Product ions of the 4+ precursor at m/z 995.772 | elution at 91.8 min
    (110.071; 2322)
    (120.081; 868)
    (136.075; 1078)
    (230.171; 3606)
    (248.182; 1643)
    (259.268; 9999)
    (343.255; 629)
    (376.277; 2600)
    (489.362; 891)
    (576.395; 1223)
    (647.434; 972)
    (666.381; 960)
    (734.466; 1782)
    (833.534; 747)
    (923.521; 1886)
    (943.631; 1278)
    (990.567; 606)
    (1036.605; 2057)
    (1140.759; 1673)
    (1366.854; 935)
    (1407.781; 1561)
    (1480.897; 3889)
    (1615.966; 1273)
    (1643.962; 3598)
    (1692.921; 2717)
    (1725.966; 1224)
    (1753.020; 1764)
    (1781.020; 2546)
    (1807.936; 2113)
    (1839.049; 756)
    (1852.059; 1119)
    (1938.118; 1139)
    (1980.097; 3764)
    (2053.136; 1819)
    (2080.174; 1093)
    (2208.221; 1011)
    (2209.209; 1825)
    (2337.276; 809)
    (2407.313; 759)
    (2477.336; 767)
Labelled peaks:
immonium H 110.07
immonium Y 136.08
tag ion 230.17
y1 376.28
y2 489.36
y3 576.40
y4 647.43
b4 666.38
y5 734.47
y6 833.53
b7 923.52
b8 1036.61
b15 1725.97
b16 1839.05
b17 1938.12
b18 2053.14
Hits:
#1 (tmt)-HLADISGLPLVGADHLVDATQNTDAYTEVSASLK(tmt): probable
Elemental formula: C169[13C]8H285N43[15N]2O58
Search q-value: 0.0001
Protein match: Aspartate ammonia-lyase (ansB, P26899)
Residues: 252-285
Organism: Bacillus subtilis
Precursor neutral mass: 3979.059 Da
Residues whose order the peaks leave open: H1-D4, I5-G7, P9-H15, A19-E28
Probable co-eluting peptide: (tmt)-LVLNK(tmt)NPENYHAEVEQASFGTGVLVDGLDFSDDK(tmt)LLQGR, charge 5, m/z 995.93; its peaks: y6 943.63, b6 1140.76, b8 1366.85, y10 1407.78, b9 1480.90, b10 1643.96, y13 1692.92, b11 1781.02, b12 1852.06, b14 2080.17, b15 2209.21, b16 2337.28

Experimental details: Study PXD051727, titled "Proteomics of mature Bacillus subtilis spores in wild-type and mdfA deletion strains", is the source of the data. Species of origin: Bacillus subtilis PY79. Enzyme: trypsin. For these measurements the instrument was Orbitrap Fusion.